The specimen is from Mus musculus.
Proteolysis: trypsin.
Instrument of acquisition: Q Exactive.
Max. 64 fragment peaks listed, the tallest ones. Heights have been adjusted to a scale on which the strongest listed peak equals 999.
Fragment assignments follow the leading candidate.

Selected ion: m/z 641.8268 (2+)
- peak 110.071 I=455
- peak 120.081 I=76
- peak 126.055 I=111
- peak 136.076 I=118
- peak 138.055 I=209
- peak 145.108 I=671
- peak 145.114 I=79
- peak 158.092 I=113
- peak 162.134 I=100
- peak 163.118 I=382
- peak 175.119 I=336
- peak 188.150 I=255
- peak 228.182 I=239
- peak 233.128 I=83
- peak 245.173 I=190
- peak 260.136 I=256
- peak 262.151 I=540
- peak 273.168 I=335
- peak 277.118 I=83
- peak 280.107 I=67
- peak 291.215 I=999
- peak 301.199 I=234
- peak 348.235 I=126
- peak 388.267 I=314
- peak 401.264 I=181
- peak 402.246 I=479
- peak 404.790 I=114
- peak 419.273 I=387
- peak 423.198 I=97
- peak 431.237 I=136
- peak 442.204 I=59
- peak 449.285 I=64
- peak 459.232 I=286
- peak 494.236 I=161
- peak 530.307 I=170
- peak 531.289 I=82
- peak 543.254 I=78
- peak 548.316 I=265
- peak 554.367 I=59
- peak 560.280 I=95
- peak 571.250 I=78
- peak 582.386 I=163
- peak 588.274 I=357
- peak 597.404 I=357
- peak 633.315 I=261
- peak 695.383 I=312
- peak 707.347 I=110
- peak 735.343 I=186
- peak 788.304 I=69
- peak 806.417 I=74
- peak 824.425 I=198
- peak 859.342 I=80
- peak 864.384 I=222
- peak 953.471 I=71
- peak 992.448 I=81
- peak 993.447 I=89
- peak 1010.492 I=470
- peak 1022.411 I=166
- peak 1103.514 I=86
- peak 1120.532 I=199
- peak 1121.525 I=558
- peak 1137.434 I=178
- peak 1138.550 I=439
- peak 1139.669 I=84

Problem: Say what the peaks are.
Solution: 120.08: imm. F; 145.11: intact tag; 245.17: a1; 273.17: b1; 277.12: EF internal; 291.22: y1; 401.26: y2-18; 402.25: y2-17; 419.27: y2; 431.24: a3; 442.20: b3-17; 459.23: b3; 530.31: y3-18; 531.29: y3-17; 548.32: y3; 560.28: a4; 571.25: b4-17; 588.27: b4; 633.32: precursor-17^2; 695.38: y4; 707.35: a5; 735.34: b5; 806.42: y5-18; 824.43: y5; 864.38: b6; 953.47: y6; 992.45: b7; 993.45: b7 iso1; 1010.49: y7

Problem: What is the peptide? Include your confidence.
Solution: (itraq4)-QGEEFEQK(itraq4) (prob. 99%)

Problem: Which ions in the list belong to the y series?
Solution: y1, y2, y3, y4, y5, y6 and y7.

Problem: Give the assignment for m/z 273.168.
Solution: The m/z 273.168 peak is b1, meaning the first residue (Q), charge 1+.

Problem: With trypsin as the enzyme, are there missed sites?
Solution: None present.